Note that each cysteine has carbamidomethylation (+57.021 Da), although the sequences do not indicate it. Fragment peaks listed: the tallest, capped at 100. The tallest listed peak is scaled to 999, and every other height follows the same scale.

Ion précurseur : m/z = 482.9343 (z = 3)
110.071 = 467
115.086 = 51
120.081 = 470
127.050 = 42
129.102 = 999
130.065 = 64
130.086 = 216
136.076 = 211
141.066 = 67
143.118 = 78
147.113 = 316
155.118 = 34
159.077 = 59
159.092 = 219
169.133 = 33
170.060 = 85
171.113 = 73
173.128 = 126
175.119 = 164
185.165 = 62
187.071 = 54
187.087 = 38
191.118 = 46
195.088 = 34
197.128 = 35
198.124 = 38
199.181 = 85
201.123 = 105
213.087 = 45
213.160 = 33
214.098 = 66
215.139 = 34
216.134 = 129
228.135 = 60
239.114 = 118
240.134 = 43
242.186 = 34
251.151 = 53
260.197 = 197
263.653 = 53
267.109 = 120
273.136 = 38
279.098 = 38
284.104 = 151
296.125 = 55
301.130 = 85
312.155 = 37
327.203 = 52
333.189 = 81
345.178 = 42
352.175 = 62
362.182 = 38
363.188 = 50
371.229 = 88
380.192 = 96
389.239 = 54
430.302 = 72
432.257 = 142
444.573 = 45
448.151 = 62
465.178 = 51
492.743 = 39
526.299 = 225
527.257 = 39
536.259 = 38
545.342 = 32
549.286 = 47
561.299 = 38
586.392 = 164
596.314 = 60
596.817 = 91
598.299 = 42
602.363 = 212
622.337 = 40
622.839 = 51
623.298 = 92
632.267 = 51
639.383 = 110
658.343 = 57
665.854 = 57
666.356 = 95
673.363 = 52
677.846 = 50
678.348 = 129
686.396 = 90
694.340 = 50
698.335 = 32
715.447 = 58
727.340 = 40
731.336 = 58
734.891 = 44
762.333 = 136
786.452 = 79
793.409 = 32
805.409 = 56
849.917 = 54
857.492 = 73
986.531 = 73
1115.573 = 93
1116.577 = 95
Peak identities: 129.102 [y1-H2O]; 130.086 [y1-NH3]; 147.113 [y1]; 242.186 [b2]; 260.197 [y2]; 371.229 [b3]; 430.302 [y4]; 536.259 [b10-NH3(2+)]; 586.392 [y6]; 698.335 [b6-CH4SO]; 762.333 [b6]
Proposed peptide: KIEM(ox)EDVGVAVIK
Conf.: 0.90
PTMs: oxidation on M4
Elemental formula: C63H111N15O21S
Theoretical neutral mass: 1445.7800 Da
Neutral mass: 1445.781 Da

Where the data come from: Protease used: trypsin. Which instrument and fragmentation? Orbitrap Exploris 480 and HCD.